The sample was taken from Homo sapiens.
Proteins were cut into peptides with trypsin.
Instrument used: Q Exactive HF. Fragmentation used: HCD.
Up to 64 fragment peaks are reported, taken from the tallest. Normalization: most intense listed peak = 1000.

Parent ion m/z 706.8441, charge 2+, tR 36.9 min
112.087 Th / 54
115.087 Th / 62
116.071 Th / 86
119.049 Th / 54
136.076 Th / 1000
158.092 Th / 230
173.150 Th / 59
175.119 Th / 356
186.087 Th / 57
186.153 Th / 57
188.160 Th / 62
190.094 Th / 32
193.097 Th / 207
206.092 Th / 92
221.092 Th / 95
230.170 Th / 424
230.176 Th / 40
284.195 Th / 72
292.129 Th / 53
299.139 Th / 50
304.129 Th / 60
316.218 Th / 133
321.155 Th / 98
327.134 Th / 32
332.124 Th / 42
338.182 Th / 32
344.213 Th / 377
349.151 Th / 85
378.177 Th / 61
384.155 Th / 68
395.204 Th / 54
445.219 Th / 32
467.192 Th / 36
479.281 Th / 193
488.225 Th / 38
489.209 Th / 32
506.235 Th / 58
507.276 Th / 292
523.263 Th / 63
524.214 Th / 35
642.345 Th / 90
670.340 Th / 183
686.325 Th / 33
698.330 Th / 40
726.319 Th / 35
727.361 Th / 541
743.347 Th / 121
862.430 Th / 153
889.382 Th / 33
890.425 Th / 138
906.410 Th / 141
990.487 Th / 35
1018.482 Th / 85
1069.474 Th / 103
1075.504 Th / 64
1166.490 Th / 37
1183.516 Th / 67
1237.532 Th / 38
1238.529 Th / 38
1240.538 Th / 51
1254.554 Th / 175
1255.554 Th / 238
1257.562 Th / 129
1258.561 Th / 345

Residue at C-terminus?
Arginine [R].

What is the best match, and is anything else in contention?
(+229.16)-NYYGYQGYR, probability 99%

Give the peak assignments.
112.087 imm R-NH3, 136.076 imm Y, 158.092 y1-NH3, 175.119 y1, 186.087 internal QG, 193.097 internal YG-CO, 221.092 internal YG, 230.170 intact tag, 292.129 internal YQ, 299.139 internal YY-CO, 316.218 a1, 321.155 y2-NH3, 327.134 internal YY, 338.182 y2, 344.213 b1, 349.151 internal GYQ, 378.177 y3-NH3, 384.155 internal YYG, 395.204 y3, 479.281 a2, 506.235 y4-NH3, 507.276 b2, 523.263 y4, 642.345 a3, 670.340 b3, 686.325 y5, 698.330 p-NH3 2+, 726.319 y6-NH3, 727.361 b4, 743.347 y6, 862.430 a5, 889.382 y7-NH3, 890.425 b5, 906.410 y7, 990.487 a6, 1018.482 b6, 1069.474 y8, 1075.504 b7

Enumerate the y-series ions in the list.
y1, y2, y3, y4, y5, y6, y7 and y8.

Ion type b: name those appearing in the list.
b1, b2, b3, b4, b5, b6 and b7.